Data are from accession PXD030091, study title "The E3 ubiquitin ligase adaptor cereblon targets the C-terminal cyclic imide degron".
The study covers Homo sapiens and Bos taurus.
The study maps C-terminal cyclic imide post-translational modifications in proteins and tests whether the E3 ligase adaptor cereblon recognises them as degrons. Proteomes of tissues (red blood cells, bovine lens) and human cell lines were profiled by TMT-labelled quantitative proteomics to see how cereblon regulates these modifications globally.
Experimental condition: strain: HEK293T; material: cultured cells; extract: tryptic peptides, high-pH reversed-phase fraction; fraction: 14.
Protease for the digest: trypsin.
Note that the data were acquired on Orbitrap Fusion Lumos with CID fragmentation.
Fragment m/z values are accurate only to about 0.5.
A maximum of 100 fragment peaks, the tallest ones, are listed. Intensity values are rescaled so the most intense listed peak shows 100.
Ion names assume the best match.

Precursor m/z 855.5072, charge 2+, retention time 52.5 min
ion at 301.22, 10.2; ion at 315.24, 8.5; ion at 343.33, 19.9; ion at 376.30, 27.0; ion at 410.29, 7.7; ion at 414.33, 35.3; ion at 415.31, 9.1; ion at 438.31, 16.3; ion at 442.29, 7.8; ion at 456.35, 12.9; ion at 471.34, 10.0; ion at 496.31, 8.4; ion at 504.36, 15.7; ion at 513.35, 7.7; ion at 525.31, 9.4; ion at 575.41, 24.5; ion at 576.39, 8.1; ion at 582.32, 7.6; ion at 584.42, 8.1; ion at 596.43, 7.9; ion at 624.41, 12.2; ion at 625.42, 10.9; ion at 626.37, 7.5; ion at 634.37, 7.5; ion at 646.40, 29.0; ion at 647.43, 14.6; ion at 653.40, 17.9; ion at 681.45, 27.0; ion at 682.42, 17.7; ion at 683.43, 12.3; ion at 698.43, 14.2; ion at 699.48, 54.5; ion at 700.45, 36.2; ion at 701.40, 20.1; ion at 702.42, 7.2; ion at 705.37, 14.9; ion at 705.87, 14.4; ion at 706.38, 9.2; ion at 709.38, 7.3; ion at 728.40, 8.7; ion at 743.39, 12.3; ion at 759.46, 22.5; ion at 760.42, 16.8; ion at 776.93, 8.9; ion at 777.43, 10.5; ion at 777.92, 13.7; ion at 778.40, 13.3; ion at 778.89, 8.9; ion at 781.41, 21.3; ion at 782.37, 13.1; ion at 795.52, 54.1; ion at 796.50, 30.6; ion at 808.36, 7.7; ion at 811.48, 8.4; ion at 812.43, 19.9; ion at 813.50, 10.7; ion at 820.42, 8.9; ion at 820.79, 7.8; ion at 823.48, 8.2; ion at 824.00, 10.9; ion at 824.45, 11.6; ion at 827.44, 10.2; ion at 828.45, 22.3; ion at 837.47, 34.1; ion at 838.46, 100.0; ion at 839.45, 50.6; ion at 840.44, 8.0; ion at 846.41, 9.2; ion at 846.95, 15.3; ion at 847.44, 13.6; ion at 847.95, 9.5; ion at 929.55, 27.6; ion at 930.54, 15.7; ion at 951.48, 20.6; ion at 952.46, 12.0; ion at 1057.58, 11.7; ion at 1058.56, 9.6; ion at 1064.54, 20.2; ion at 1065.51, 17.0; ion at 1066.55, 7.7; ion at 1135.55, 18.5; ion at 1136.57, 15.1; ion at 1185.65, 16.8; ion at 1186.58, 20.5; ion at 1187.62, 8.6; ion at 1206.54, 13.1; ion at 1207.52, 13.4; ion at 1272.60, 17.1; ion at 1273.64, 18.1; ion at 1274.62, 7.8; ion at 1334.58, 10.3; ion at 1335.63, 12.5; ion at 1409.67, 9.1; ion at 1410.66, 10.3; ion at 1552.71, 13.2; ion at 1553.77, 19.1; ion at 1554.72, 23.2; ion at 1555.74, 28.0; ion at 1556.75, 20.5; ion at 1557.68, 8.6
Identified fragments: 376.30 (y1), 504.36 (y2), 575.41 (y3), 646.40 (y4), 759.46 (y5), 929.55 (y7), 1057.58 (y8), 1185.65 (y10), 1272.60 (y11), 1409.67 (y12), 705.37 (y12(2+)), 301.22 (b1), 438.31 (b2), 525.31 (b3), 582.32 (b4), 653.40 (b5), 781.41 (b6), 838.46 (b7), 951.48 (b8), 1064.54 (b9), 1135.55 (b10), 820.42 (b7-18), 410.29 (a2), 846.41 (prec-18(2+)), 576.39 (y3 isotope), 647.43 (y4 isotope), 782.37 (b6 isotope), 839.45 (b7 isotope), 930.54 (y7 isotope), 952.46 (b8 isotope), 1058.56 (y8 isotope), 1065.51 (b9 isotope), 1136.57 (b10 isotope)
Match: [TMT6plex]-AHSGAQGLLAAQK[TMT6plex], 99%
Modifications: a TMT 6/10/11-plex tag on the N-terminus and a TMT 6/10/11-plex tag on K13
Calculated monoisotopic mass: 1708.9990 Da
Intensity explained: 39%
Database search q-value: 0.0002
Source protein: Tyrosine--tRNA ligase, mitochondrial (YARS2, Q9Y2Z4)
Position in protein: 31-43
Precursor neutral mass: 1709.000 Da